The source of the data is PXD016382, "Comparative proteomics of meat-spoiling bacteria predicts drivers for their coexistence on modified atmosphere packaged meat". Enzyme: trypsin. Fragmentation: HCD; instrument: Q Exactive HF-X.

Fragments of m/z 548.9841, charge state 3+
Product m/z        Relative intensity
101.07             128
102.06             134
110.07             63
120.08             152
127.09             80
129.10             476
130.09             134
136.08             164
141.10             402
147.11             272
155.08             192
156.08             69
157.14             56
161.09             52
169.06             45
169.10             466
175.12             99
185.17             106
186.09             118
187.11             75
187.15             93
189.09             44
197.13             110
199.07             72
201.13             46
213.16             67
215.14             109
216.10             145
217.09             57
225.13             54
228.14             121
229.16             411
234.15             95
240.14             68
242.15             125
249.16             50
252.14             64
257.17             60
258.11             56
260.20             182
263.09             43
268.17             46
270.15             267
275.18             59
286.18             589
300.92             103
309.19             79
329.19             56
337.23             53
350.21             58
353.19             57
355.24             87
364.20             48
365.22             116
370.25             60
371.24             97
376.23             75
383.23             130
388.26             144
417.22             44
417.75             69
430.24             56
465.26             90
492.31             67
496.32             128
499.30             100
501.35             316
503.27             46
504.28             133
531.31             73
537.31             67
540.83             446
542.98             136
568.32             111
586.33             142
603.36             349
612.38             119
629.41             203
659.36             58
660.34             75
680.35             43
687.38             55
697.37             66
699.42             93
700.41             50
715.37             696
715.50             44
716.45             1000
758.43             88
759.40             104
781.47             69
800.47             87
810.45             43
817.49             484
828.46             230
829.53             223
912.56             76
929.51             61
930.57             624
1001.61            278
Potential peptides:
#1 KQELSELTSQLQLK - very high, 99%
Modified residues: none; Formula: C71H125N19O25; Mass error: +12.8 ppm; Explained intensity: 44%; Cleavages seen: 11 of 13; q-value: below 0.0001
What each peak is: 147.11 = y1, 260.20 = y2, 388.26 = y3, 501.35 = y4, 629.41 = y5, 716.45 = y6, 817.49 = y7, 930.57 = y8, 257.17 = b2, 499.30 = b4, 586.33 = b5, 715.37 = b6, 828.46 = b7, 929.51 = b8, 465.26 = b8²⁺, 129.10 = y1-H2O, 130.09 = y1-NH3, 370.25 = y3-H2O, 371.24 = y3-NH3, 612.38 = y5-NH3, 350.21 = y6-NH3²⁺, 912.56 = y8-H2O, 240.14 = b2-NH3, 120.08 = b2-H2O²⁺, 568.32 = b5-H2O, 810.45 = b7-H2O, 542.98 = precursor-H2O³⁺, 329.19 = internal SQL, 355.24 = internal LQL, 101.07 = imm. Q, 102.06 = imm. E